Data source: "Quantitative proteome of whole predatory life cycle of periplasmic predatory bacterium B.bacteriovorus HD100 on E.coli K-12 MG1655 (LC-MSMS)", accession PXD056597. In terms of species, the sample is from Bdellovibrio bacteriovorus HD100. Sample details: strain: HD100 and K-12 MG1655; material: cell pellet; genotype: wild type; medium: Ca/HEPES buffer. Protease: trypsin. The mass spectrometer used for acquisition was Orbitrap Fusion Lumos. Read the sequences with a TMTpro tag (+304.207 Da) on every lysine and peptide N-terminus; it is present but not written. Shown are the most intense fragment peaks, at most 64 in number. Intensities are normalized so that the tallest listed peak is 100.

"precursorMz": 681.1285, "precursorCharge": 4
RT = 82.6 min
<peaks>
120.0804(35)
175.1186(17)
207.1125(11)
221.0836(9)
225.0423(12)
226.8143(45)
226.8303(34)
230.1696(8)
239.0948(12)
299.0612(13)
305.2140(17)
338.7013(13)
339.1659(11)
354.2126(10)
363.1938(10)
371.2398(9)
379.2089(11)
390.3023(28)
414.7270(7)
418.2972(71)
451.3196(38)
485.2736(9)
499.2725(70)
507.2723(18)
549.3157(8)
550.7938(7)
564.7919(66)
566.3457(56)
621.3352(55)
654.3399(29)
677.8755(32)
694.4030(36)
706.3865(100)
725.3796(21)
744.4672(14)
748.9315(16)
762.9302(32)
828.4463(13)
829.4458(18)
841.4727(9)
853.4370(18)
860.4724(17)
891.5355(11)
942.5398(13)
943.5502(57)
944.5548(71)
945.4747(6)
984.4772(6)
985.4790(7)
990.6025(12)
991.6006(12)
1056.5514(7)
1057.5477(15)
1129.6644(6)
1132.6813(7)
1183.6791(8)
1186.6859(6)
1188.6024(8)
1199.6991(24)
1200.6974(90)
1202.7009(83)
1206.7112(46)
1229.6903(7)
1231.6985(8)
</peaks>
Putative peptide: QAEQVHMLLGLPTASFQDK
Certainty: high
Other contenders: none in contention
Modified residues: only the fixed ones | Error: +1.2 ppm | Matched intensity: 38% | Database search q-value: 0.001 | Protein: Probable zinc proteinase (pepR, Q6MMS1) | Protein's organism: Bdellovibrio bacteriovorus | Measured neutral mass: 2720.485 Da
Matched peaks:
F immonium	120.0804
intact tag	305.2140
y3-H2O++	338.7013
y1	451.3196
b6++	499.2725
y2-NH3	549.3157
y7++	550.7938
b7++	564.7919
y2	566.3457
b8++	621.3352
b9++	677.8755
y3	694.4030
b10++	706.3865
b11++	762.9302
y4	841.4727
b5	860.4724
Probably mixed in: SDFAQMLDAHANFLR/3 at m/z 680.68, with y1 175.1186, b2 507.2723, b3 654.3399, b4 725.3796, y7 828.4463, b5 853.4370, b6 984.4772, y9 1056.5514